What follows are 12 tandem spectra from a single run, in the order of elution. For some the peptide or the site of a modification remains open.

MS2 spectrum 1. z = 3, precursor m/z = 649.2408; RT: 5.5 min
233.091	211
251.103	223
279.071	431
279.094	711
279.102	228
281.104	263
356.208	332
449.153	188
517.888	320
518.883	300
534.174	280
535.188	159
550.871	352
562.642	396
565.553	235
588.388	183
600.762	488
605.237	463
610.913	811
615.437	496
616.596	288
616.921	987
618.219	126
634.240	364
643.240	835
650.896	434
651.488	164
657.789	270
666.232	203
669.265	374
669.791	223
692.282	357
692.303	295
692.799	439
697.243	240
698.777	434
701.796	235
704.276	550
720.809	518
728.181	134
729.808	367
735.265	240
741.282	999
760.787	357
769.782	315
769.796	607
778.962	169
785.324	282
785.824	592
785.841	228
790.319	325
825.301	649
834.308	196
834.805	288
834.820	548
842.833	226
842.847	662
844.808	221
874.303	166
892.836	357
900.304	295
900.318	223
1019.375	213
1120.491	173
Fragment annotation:
mz,ion
741.282,y14^2
643.240,p-H2O^3
279.094,b2
842.847,y17-H3PO4^2
825.301,y16-H2O^2
769.796,y15^2
720.809,y15-H3PO4^2
600.762,y11^2
692.799,y14-H3PO4^2 iso1
760.787,y15-H2O^2
692.303,y14-H3PO4^2
900.304,b17^2
616.596,p-H3PO4^3
834.805,y16^2 iso1
785.324,y16-H3PO4^2
534.174,b5-H3PO4
657.789,y13^2
735.265,b8-H3PO4
251.103,a2
834.308,y16^2
728.181,b7-H2O
Proposed sequence: YDEGS[+79.9663]GGSGDEGRDEAHK
Confidence in the match: 0.85
Also possible: anything else (confidence 0.15)

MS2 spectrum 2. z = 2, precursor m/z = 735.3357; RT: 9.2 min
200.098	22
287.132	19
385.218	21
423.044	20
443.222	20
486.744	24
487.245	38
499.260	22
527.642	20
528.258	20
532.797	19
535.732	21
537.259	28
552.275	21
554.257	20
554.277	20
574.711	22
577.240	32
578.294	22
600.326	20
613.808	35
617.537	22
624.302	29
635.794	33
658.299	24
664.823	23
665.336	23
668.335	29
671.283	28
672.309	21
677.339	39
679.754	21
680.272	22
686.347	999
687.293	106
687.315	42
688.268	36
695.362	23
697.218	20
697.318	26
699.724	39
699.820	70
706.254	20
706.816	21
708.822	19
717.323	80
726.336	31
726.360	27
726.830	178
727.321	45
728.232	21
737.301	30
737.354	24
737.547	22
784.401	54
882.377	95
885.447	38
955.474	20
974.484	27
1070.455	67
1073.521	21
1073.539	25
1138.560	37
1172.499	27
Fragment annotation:
mz,ion
686.347,p-H3PO4^2
726.830,p-NH3^2
882.377,y7
699.820,y13^2
1070.455,y9
784.401,y7-H3PO4
487.245,b6
885.447,y8-H3PO4
1138.560,b12-H3PO4
635.794,y11^2
726.336,p-H2O^2
671.283,y5
1073.539,y10-H3PO4
486.744,y9-H3PO4^2
200.098,b3
535.732,y9^2
443.222,y8-H3PO4^2
Proposed sequence: AGAVTSTPNRNS[+79.9663]SK
Confidence in the match: 0.60
Also possible: AGAVTSTPNRNSS[+79.9663]K (confidence 0.40)
The doubt is over which residue is modified.

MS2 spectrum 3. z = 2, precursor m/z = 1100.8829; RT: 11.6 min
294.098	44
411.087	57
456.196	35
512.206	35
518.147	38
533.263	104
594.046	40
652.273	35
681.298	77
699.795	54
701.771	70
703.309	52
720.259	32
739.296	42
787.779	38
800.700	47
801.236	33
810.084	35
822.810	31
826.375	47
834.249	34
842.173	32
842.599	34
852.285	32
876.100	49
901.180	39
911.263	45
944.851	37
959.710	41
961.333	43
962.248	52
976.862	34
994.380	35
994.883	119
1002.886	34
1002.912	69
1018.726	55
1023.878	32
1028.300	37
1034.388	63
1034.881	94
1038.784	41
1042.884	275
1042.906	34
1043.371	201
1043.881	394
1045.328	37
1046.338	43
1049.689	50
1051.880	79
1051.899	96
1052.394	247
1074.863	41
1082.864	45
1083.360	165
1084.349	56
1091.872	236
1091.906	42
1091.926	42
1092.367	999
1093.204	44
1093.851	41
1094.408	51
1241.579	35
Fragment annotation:
mz,ion
1092.367,p-NH3^2
1091.872,p-H2O^2
533.263,y5
1051.899,p-H3PO4^2
944.851,y18-NH3^2
652.273,y12-H3PO4^2
822.810,y15^2
Proposed sequence: QS[+79.9663]SSSAGDS[+79.9663]DGEREDSAAER
Confidence in the match: 0.15
Also possible: QSS[+79.9663]SSAGDS[+79.9663]DGEREDSAAER (confidence 0.15); QSSSS[+79.9663]AGDS[+79.9663]DGEREDSAAER (confidence 0.10); QSSS[+79.9663]SAGDS[+79.9663]DGEREDSAAER (confidence 0.10); anything else (confidence 0.50)
The doubt is over which residue is modified.

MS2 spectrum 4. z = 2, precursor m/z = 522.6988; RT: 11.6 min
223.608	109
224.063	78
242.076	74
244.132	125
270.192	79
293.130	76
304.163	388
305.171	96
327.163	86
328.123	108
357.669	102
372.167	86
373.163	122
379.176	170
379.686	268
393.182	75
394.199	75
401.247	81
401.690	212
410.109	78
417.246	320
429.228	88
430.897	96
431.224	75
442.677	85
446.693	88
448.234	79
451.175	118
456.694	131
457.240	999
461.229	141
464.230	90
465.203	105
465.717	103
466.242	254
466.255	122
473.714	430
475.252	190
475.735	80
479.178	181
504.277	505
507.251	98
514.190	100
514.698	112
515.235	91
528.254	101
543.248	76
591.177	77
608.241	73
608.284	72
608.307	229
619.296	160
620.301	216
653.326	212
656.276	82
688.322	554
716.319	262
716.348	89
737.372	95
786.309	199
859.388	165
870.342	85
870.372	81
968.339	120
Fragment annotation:
mz,ion
688.322,y6-H3PO4
504.277,y4
473.714,p-H3PO4^2
304.163,y2
417.246,y3
401.690,y7-H3PO4^2
786.309,y6
479.178,y8^2
859.388,y8-H3PO4
619.296,y5
244.132,y4-NH3^2
328.123,b4-H3PO4
514.190,p-NH3^2
242.076,b3-NH3
Proposed sequence: SGNS[+79.9663]DSIER
Confidence in the match: 0.99

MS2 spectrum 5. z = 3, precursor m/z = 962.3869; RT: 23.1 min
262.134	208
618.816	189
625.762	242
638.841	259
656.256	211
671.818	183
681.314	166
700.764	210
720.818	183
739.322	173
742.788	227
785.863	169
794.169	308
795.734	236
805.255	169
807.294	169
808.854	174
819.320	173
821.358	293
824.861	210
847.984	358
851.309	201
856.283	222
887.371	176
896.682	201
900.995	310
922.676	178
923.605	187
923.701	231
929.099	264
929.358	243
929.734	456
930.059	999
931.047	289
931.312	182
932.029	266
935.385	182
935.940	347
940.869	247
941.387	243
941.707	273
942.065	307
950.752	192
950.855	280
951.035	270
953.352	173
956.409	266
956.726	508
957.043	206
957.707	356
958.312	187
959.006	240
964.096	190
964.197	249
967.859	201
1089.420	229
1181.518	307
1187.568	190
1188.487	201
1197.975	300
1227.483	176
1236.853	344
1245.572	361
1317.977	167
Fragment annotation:
mz,ion
956.726,p-NH3^3
929.734,p-H3PO4^3
Proposed sequence: LHNENAEM[+15.9949]DSDSSSSGTET[+79.9663]DLHGSLR
Confidence in the match: 0.15
Also possible: C[+57.0215]FPC[+57.0215]Y[+79.9663]RESGKSNVGTSGDHDDSAMK (confidence 0.10); LHNENAEM[+15.9949]DSDSSSSGTETDLHGS[+79.9663]LR (confidence 0.10); LHNENAEM[+15.9949]DS[+79.9663]DSSSSGTETDLHGSLR (confidence 0.05); anything else (confidence 0.60)

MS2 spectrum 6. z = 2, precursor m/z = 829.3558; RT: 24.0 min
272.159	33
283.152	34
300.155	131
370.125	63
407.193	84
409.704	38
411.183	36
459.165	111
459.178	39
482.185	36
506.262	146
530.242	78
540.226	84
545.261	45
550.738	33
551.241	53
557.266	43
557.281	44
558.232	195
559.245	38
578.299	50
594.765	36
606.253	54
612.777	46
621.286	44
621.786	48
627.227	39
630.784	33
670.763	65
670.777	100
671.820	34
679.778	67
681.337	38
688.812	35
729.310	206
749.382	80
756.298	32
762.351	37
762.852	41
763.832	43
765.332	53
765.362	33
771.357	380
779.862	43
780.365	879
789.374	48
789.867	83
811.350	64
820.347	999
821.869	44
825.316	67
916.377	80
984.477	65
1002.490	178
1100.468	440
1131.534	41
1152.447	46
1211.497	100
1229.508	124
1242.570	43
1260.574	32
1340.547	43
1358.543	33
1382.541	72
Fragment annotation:
mz,ion
820.347,p-H2O^2
780.365,p-H3PO4^2
1100.468,y9
729.310,y12^2
558.232,b5
1002.490,y9-H3PO4
506.262,y4
300.155,b3
1229.508,y10
670.777,y11-H2O^2
1211.497,y10-H2O
407.193,y3
540.226,b5-H2O
749.382,y6
916.377,y7
530.242,a5
1382.541,b12
679.778,y11^2
811.350,b8-H3PO4
606.253,y10-H2O^2
1152.447,b10
621.286,y5
1340.547,y11-H2O
1131.534,y10-H3PO4
409.704,y7-H3PO4^2
411.183,b4-H2O
272.159,a3
550.738,y9^2
630.784,y11-H3PO4^2
1358.543,y11
756.298,b13^2
1260.574,y11-H3PO4
Proposed sequence: EAVEEPSS[+79.9663]KDVMEK
Confidence in the match: 0.95

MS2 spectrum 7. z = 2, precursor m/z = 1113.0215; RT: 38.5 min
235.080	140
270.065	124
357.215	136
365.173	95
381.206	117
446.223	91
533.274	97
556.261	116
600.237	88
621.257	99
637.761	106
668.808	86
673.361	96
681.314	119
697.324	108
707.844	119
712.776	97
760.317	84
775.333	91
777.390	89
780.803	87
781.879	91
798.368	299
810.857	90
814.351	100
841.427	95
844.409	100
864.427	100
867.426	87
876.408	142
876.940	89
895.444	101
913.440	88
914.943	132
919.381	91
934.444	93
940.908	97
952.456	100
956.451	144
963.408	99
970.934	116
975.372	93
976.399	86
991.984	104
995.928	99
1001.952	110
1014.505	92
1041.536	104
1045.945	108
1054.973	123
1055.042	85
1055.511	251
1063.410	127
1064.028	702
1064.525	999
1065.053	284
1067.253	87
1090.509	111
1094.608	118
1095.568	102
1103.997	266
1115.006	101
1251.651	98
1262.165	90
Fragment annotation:
mz,ion
1064.525,p-H3PO4^2 iso1
1064.028,p-H3PO4^2
798.368,b8
1103.997,p-H2O^2
556.261,y5
697.324,b7
1045.945,b20-NH3^2
1095.568,b11
995.928,b19-H2O^2
1251.651,b13
841.427,y16-H3PO4^2
446.223,b5
Proposed sequence: SASSLNHTILAGVHS[+79.9663]NDHSVV
Confidence in the match: 0.50
Also possible: SASSLNHTILAGVHSNDHS[+79.9663]VV (confidence 0.40)
The doubt is over which residue is modified.

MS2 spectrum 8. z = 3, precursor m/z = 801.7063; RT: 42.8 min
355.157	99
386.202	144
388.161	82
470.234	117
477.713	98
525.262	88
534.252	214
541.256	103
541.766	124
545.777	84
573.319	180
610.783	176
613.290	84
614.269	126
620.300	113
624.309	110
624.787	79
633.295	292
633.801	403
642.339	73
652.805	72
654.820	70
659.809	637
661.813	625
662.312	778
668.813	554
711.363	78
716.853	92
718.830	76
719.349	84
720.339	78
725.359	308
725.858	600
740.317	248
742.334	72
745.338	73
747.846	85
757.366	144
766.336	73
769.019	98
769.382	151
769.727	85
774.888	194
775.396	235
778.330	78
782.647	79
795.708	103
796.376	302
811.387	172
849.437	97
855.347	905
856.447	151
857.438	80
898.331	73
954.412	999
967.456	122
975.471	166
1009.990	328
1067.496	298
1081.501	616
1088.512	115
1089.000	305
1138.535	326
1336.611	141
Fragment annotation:
mz,ion
954.412,y8
855.347,y7
662.312,y12^2 iso1
659.809,b12-H2O^2
661.813,y12^2
1081.501,b9
668.813,b12^2
633.801,b11^2 iso1
1138.535,y10
725.359,b13^2
1067.496,y9
633.295,b11^2
740.317,y6
775.396,b14^2 iso1
534.252,y9^2
774.888,b14^2
573.319,y5
856.447,y8-H3PO4
757.366,y7-H3PO4
1336.611,b12
967.456,b8
1088.512,y19^2
541.256,b9^2
795.708,p-H2O^3
477.713,y8^2
716.853,b13-NH3^2
613.290,y11^2
388.161,b3
624.787,b11-NH3^2
718.830,y13^2
642.339,y6-H3PO4
652.805,y12-H2O^2
Proposed sequence: VQC[+57.0215]ISHEINPSAIVDS[+79.9663]PVETK
Confidence in the match: 0.98

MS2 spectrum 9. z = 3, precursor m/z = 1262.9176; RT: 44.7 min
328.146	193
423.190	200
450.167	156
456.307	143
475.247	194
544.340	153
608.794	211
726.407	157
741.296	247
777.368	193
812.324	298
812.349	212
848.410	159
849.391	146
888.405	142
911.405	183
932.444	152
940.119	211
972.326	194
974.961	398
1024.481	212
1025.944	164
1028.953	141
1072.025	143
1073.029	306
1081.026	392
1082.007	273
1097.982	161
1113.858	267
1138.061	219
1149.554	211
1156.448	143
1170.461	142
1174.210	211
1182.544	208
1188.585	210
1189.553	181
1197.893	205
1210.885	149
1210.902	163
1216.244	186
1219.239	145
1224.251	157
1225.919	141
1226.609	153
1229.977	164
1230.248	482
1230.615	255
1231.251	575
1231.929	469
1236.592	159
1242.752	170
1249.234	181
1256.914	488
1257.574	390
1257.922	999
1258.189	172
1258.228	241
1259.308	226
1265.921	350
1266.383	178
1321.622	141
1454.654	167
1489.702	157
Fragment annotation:
mz,ion
1256.914,p-H2O^3
1230.248,p-H3PO4^3
1081.026,b21^2
741.296,b7
1138.061,b22^2
812.349,b8
1024.481,b20^2
608.794,y12-H3PO4^2
777.368,y7
848.410,y8
450.167,b4
932.444,y9-NH3
1072.025,b21-H2O^2
Proposed sequence: [-17.0265]-QHSNPGHAGPFPVVSVHNTTINPTS[+79.9663]PTTATMANANR
Confidence in the match: 0.50
Also possible: [-17.0265]-QHSNPGHAGPFPVVSVHNTTINPTSPTT[+79.9663]ATMANANR (confidence 0.20); [-17.0265]-QHSNPGHAGPFPVVSVHNTTINPTSPT[+79.9663]TATMANANR (confidence 0.15); anything else (confidence 0.15)
The doubt is over which residue is modified.

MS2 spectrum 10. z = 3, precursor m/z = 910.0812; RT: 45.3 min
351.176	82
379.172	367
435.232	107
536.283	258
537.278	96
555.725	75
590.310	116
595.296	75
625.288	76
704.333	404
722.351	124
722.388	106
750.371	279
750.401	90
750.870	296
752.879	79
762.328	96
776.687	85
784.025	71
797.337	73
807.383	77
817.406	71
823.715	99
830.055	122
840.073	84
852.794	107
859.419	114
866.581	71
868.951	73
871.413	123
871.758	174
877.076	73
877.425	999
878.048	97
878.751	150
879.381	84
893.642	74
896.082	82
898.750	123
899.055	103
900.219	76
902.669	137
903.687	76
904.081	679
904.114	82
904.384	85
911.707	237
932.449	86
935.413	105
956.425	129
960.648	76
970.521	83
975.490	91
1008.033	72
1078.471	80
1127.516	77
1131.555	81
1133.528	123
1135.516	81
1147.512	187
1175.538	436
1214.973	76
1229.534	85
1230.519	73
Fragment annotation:
mz,ion
877.425,p-H3PO4^3
904.081,p-H2O^3
1175.538,y20^2
704.333,b7
379.172,b4
750.870,y12^2 iso1
750.371,y12^2
536.283,y4
1147.512,b21^2
956.425,y16^2
722.351,y5
859.419,y6
435.232,y3
935.413,b18^2
762.328,b15-H2O^2
975.490,b10
1229.534,b12
351.176,a4
1131.555,b12-H3PO4
817.406,b8
Proposed sequence: GPSHPLDLGTSS[+79.9663]PNTSQIHWTPYR
Confidence in the match: 0.60
Also possible: GPSHPLDLGTS[+79.9663]SPNTSQIHWTPYR (confidence 0.25); anything else (confidence 0.15)
The doubt is over which residue is modified.

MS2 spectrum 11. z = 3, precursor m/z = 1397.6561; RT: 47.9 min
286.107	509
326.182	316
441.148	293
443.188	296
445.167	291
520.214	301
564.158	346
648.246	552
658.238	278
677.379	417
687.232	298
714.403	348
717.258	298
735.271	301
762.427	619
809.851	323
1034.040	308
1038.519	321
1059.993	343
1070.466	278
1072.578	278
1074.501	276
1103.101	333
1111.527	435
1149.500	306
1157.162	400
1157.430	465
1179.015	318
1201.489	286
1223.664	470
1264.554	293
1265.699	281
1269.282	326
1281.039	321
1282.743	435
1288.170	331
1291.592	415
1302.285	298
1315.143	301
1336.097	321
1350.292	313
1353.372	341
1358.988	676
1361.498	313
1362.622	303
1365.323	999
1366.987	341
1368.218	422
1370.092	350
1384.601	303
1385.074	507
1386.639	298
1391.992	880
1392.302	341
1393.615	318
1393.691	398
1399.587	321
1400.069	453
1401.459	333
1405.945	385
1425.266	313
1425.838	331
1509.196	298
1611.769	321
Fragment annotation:
mz,ion
1391.992,p-NH3^3
648.246,b7-H3PO4
1157.430,b11
1282.743,y12
677.379,y13^2
735.271,b8-H3PO4
1265.699,y12-NH3
Proposed sequence: S[+79.9663]SDTSSTSPLNSSASQEELHQDEGLVAAPIVSNSEKPIAK
Confidence in the match: 0.40
Also possible: anything else (confidence 0.60)

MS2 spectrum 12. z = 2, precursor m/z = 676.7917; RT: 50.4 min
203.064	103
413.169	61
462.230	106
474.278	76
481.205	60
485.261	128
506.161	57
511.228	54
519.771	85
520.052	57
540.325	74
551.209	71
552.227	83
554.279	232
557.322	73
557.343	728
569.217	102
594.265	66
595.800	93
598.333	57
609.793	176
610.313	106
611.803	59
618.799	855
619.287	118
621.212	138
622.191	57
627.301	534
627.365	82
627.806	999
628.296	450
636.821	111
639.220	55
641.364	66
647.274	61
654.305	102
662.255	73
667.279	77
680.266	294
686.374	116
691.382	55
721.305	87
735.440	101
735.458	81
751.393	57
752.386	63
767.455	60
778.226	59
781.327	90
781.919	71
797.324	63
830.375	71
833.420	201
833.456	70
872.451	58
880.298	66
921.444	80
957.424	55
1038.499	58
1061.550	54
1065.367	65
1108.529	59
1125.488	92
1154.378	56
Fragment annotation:
mz,ion
627.806,p-H3PO4^2
557.343,y5
485.261,y8^2
686.374,y6
519.771,y9-H3PO4^2
540.325,y5-NH3
872.451,y7
Proposed sequence: [+42.0106]-SSS[+79.9663]PWEPATLR
Confidence in the match: 0.85
Also possible: [+42.0106]-SS[+79.9663]SPWEPATLR (confidence 0.05)
The doubt is over which residue is modified.

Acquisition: The specimen is from Homo sapiens. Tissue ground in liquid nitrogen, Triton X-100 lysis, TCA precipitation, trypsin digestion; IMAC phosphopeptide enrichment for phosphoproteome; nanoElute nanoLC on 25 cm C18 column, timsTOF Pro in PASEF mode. The digestion used trypsin.